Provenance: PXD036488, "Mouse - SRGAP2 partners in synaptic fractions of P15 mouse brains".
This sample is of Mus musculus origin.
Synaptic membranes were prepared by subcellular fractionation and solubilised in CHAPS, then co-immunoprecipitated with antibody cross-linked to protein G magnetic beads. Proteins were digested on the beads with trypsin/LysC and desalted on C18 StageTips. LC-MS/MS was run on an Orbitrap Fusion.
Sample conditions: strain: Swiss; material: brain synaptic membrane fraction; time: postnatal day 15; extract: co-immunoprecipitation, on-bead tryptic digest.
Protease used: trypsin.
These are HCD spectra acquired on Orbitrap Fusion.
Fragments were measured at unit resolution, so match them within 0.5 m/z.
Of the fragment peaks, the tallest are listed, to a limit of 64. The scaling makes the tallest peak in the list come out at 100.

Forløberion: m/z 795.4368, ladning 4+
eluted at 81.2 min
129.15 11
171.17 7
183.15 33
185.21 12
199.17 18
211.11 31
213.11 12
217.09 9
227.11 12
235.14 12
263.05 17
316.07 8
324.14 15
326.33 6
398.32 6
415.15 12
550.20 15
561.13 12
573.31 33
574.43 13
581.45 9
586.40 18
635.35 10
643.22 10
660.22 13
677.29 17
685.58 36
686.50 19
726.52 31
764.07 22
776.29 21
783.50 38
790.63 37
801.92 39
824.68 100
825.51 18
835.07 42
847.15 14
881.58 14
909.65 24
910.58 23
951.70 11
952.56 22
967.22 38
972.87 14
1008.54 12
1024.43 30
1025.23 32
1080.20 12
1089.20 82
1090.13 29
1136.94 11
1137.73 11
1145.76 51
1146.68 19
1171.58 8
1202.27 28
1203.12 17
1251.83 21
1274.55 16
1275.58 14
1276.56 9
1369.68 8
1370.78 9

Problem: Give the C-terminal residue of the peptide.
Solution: Arginine (R)

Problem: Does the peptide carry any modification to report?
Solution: Nope.

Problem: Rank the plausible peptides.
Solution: FDSNNVVLIEDNGNPVGTRIKIPIPTSLR (prob. 0.99)

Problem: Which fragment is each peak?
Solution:
mz,ion
824.68,y15++
1089.20,y20++
1145.76,y21++
835.07,y23+++
801.92,y22+++
783.50,y7
967.22,y18++
573.31,y5
726.52,y20+++ or y13++
1024.43,y19++ or y9
1202.27,y22++
776.29,b7 or y14++
1251.83,y23++
263.05,b2
677.29,b6
550.20,y15+++ or a5
881.58,y16++
660.22,b6-NH3
574.43,y5 isotope
1080.20,y20-H2O++
235.14,a2
561.13,b5-NH3
1137.73,y10

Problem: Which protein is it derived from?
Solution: Large ribosomal subunit protein uL14m (Mrpl14, Q9D1I6), residues 100 to 128.

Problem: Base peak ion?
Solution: Assignment for m/z 824.68: y15++, i.e. the last 15 residues (PVGTRIKIPIPTSLR), charge 2+.

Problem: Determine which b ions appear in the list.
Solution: b2 and b6.

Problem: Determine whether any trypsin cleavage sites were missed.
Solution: Missed after R19 and K21; count 2.